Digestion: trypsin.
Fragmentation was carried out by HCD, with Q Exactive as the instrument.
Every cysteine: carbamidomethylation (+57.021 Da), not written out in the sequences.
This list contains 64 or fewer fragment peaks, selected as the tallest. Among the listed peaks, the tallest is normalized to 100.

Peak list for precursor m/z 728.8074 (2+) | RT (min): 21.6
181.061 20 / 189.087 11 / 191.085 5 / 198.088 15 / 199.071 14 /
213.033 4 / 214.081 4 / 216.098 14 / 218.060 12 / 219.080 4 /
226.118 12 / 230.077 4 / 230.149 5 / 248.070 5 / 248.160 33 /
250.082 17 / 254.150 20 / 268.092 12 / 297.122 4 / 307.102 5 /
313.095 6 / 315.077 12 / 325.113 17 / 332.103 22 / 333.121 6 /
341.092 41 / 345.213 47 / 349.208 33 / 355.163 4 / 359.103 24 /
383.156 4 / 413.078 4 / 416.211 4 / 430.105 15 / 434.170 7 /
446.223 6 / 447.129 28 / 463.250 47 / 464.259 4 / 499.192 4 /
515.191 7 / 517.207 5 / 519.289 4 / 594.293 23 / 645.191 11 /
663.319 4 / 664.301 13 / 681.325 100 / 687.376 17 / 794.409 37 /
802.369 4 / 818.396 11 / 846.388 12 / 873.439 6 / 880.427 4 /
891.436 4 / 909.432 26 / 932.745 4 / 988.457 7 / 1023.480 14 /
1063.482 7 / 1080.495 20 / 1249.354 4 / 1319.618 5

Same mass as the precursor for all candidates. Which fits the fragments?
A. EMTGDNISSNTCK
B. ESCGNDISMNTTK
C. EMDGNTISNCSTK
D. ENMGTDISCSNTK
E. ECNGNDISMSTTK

B, ESCGNDISMNTTK. Matched b and y ions by option: 0 for A, 9 for B, 1 for C, 1 for D and 2 for E.

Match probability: 99%
Fragment assignments: 248.160 -> y_2+ +TK; 349.208 -> y_3+ +T; 463.250 -> y_4+ +N; 594.293 -> y_5+ +M; 681.325 -> y_6+ +S; 794.409 -> y_7+ +I; 909.432 -> y_8+ +D; 1023.480 -> y_9+ +N; 1080.495 -> y_10+ +G; 230.149 -> y_2-H2O+; 446.223 -> y_4-NH3+; 663.319 -> y_6-H2O+; 664.301 -> y_6-NH3+; 1063.482 -> y_10-NH3+; 199.071 -> b_2-H2O+; 359.103 -> b_3-H2O+; 645.191 -> b_6-H2O+; 189.087 -> a_2+; 191.085 -> int(SM-CO); 198.088 -> int(NT-H2O); 216.098 -> int(NT); 218.060 -> int(CG); 219.080 -> int(SM); 230.077 -> int(ND); 248.070 -> int(SC); 332.103 -> int(CGN); 333.121 -> int(SMN); 434.170 -> int(SMNT); 447.129 -> int(CGND)